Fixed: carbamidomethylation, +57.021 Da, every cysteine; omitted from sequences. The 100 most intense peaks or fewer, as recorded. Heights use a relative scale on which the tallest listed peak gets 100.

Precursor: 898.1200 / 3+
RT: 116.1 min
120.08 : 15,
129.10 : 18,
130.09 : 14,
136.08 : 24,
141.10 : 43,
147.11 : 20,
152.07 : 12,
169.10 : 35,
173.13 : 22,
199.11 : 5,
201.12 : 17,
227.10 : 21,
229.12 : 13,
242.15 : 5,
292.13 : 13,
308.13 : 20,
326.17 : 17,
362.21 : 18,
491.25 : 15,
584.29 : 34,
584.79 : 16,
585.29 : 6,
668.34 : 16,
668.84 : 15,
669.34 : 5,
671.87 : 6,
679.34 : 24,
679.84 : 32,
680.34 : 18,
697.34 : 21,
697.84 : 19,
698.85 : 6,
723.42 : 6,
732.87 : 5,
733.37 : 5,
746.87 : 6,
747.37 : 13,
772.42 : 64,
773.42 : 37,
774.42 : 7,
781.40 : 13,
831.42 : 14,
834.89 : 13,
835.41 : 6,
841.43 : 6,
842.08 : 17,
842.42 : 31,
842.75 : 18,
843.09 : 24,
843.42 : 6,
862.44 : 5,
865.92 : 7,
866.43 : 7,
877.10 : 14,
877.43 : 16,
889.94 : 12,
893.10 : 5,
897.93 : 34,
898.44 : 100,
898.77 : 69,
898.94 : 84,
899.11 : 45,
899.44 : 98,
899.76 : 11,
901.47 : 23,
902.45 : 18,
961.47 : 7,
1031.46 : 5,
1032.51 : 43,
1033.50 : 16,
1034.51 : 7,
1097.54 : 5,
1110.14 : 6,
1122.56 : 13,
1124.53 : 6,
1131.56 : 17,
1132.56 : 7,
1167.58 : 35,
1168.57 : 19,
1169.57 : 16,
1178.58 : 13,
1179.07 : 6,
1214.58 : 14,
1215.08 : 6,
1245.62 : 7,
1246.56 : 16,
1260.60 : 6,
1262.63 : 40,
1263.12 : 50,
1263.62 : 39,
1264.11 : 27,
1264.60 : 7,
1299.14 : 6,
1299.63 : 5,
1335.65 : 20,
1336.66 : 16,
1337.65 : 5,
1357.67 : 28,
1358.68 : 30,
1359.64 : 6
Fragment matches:
  147.11 y1 +K
  362.21 y4 +GTG
  491.25 y5 +E
  772.42 y8 +PAL
  901.47 y9 +E
  1032.51 y10 +M
  1131.56 y11 +V
  1260.60 y12 +E
  1357.67 y13 +P
  679.34 y13^2
  1178.58 y23^2
  1262.63 y25^2 +PA
  169.10 b2 +PA
  1335.65 b14
  668.34 b14^2
  781.40 b16^2 +PE
  129.10 y1-H2O
  130.09 y1-NH3
  747.37 b8-NH3
  141.10 a2
  199.11 internal EP-CO
  201.12 internal EV-CO
  227.10 internal EP
  229.12 internal EV
  242.15 internal QL
  326.17 internal PEV
  668.84 b14^2 iso1
  669.34 b14^2 iso2
  773.42 y8 iso1
  1132.56 y11 iso1
  1263.12 y25^2 iso1
  1263.62 y25^2 iso2
  1264.11 y25^2 iso3
  1336.66 b14 iso1
  1358.68 y13 iso1
Peptide: PAPAGEQLRGATGEPEVMEPALEGTGK (near certain)
Mods: none | Precursor error: +7.7 ppm | Bonds covered: 11 of 26 | Protein match: Nucleolar protein 6 (NOL6, Q9H6R4) | Location: 3-29 | Protein's organism: Homo sapiens | Measured neutral mass: 2691.338 Da

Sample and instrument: Species: Homo sapiens. Experimental condition: method: Q Exactive, LC-MS/MS. Fragmentation technique: HCD.